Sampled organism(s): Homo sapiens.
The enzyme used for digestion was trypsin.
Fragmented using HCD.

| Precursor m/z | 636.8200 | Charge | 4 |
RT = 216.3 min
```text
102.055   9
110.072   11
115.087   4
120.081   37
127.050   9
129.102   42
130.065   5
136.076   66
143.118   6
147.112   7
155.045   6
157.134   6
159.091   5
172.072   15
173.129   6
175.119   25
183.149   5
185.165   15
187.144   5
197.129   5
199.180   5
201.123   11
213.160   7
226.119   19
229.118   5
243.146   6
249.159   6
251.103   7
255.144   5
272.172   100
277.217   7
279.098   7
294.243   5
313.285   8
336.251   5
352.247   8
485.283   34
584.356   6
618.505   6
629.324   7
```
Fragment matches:
175.119 y1
272.172 y2
629.324 y5
213.160 b2
255.144 y2-NH3
185.165 a2
201.123 int(DL-CO)
229.118 int(DL)
251.103 int(YD-CO)
279.098 int(YD)
102.055 imm. E
136.076 imm. Y
Match: VLGTEDLYDYIDKYNIELDPR, probability 60% or other, probability 40%